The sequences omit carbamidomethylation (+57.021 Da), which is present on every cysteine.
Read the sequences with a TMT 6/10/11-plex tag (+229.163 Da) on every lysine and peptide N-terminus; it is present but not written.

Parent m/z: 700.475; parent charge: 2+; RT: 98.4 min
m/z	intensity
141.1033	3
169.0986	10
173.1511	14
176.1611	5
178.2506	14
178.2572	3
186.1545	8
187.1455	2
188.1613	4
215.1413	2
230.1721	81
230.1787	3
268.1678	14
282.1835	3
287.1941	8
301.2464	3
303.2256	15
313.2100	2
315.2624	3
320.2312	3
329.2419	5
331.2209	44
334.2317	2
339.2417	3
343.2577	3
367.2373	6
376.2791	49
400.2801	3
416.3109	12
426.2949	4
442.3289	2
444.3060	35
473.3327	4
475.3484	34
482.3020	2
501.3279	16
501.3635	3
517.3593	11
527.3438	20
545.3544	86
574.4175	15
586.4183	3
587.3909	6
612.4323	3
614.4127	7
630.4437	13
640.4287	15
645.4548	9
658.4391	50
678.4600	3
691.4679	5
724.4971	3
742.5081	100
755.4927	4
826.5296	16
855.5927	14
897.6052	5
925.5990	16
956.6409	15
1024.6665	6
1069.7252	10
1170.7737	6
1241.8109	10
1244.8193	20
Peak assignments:
| m/z | ion |
|---|---|
| 141.1033 | internal-PA-CO |
| 169.0986 | internal-PA |
| 187.1455 | internal-LT-CO |
| 215.1413 | internal-LT |
| 230.1721 | intact tag |
| 268.1678 | internal-PAV |
| 282.1835 | internal-LPA |
| 303.2256 | a1 |
| 331.2209 | b1 |
| 367.2373 | internal-PAVV |
| 376.2791 | y1 |
| 416.3109 | a2 |
| 426.2949 | b2-H2O |
| 444.3060 | b2 |
| 475.3484 | y2 |
| 517.3593 | a3 |
| 527.3438 | b3-H2O |
| 545.3544 | b3 |
| 574.4175 | y3 |
| 630.4437 | a4 |
| 640.4287 | b4-H2O |
| 645.4548 | y4 |
| 658.4391 | b4 |
| 691.4679 | precursor-H2O^2 |
| 742.5081 | y5 |
| 755.4927 | b5 |
| 826.5296 | b6 |
| 855.5927 | y6 |
| 897.6052 | a7 |
| 925.5990 | b7 |
| 956.6409 | y7 |
| 1024.6665 | b8 |
| 1069.7252 | y8 |
Top candidate: TLTLPAVVK - very strong, 99%
Calculated mass: 1398.9216 Da | Bonds covered: 8 of 8 | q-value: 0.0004 | Protein match: Heat shock protein Hsp20 (Dhaf_3725, B8FRI1) | Species: Desulfitobacterium hafniense | Observed mass: 1398.935 Da

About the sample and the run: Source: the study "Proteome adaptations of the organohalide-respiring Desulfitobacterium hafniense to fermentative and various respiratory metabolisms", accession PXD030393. Source organism: Desulfitobacterium hafniense DCB-2. Recorded for this sample: strain: DCB-2; material: cells; extract: OFF-Gel peptide fraction; fraction: 12. Proteolysis was carried out with trypsin. How were the spectra acquired? On Orbitrap Fusion Lumos, using HCD.